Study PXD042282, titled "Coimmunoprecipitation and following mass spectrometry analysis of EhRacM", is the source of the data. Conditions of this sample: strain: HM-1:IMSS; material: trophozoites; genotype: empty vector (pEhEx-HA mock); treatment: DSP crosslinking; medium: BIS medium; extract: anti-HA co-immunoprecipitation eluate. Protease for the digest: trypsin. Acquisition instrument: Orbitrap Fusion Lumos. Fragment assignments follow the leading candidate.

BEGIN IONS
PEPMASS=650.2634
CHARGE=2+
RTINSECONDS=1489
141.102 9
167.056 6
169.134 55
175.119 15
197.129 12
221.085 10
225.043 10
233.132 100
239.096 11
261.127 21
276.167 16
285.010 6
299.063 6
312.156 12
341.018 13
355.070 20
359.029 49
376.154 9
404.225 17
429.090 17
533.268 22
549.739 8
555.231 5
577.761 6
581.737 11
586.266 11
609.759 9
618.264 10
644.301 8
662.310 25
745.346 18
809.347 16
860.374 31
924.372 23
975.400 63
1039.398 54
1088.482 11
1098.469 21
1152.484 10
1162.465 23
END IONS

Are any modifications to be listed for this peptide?
Yes. Modification entry: oxidation on M1 and oxidation on M5.

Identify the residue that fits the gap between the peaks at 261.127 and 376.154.
The interval measures 115.027 and matches aspartate (D), residue mass 115.027.

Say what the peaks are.
175.12 y1 +R; 276.17 y2 +T; 404.23 y3 +Q; 533.27 y4 +E; 662.31 y5 +E; 809.35 y6 +M[Oxidation]; 924.37 y7 +D; 1039.40 y8 +D; 1152.48 y9 +L; 261.13 b2 +M[Oxidation]L; 376.15 b3 +D; 644.30 y5-H2O; 745.35 y6-CH4SO; 860.37 y7-CH4SO; 975.40 y8-CH4SO; 1088.48 y9-CH4SO; 197.13 b2-CH4SO; 312.16 b3-CH4SO; 233.13 a2; 618.26 p-CH4SO 2+

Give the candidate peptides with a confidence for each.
{"M[Oxidation]LDDM[Oxidation]EEQTR": "99%"}

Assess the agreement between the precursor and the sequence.
By calculation the m/z is 650.2632, which means an error of +0.3 ppm.

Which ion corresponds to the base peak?
The ion at m/z 233.132 is a2, corresponding to the first 2 residues (ML), charge 1+, minus CO.

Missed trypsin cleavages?
Zero missed sites.

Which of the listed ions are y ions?
y1, y2, y3, y4, y5, y6, y7, y8 and y9.